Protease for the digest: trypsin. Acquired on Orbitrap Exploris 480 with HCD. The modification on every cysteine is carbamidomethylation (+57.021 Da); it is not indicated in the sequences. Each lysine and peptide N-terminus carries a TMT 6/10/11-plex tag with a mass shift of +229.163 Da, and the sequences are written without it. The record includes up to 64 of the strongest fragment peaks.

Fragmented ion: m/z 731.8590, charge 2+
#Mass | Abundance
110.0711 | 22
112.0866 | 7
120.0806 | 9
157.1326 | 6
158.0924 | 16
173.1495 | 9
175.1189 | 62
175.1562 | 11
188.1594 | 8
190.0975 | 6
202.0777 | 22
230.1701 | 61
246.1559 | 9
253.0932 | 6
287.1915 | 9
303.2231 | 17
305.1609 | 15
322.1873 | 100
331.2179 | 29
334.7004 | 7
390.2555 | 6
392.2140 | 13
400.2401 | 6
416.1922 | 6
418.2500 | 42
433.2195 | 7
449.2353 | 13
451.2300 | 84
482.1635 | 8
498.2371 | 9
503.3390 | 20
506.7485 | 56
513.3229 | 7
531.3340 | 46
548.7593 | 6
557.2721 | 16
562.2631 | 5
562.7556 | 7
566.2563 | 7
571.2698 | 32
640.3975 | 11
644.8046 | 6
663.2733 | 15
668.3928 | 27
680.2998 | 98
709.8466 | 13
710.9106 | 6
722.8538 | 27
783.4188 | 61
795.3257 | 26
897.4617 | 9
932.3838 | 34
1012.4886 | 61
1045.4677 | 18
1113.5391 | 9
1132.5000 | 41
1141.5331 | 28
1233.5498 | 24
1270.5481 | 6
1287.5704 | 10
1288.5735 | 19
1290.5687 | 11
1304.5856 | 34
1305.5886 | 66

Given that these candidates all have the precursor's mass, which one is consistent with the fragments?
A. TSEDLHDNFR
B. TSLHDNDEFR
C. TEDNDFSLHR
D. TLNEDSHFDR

B
Ion types: b and y; matched: 9 for A, 22 for B, 4 for C and 4 for D.

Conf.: confident
Marked peaks: {"110.0711": "imm(H)", "112.0866": "imm(R-NH3)", "120.0806": "imm(F)", "158.0924": "y_1-NH3", "175.1189": "y_1", "230.1701": "intact tag", "253.0932": "internal-HD", "303.2231": "a_1", "305.1609": "y_2-NH3", "322.1873": "y_2", "331.2179": "b_1", "390.2555": "a_2", "392.2140": "b_5++", "400.2401": "b_2-H2O", "418.2500": "b_2", "433.2195": "y_3-H2O", "449.2353": "b_6++", "451.2300": "y_3", "482.1635": "internal-HDND", "498.2371": "b_7-NH3++", "503.3390": "a_3", "506.7485": "b_7++", "513.3229": "b_3-H2O", "531.3340": "b_3", "562.2631": "b_8-H2O++", "562.7556": "b_8-NH3++", "566.2563": "y_4", "571.2698": "b_8++", "640.3975": "a_4", "644.8046": "b_9++", "663.2733": "y_5-NH3", "668.3928": "b_4", "680.2998": "y_5", "722.8538": "precursor-H2O++", "783.4188": "b_5", "795.3257": "y_6", "897.4617": "b_6", "932.3838": "y_7", "1012.4886": "b_7", "1045.4677": "y_8", "1113.5391": "a_8", "1132.5000": "y_9", "1141.5331": "b_8"}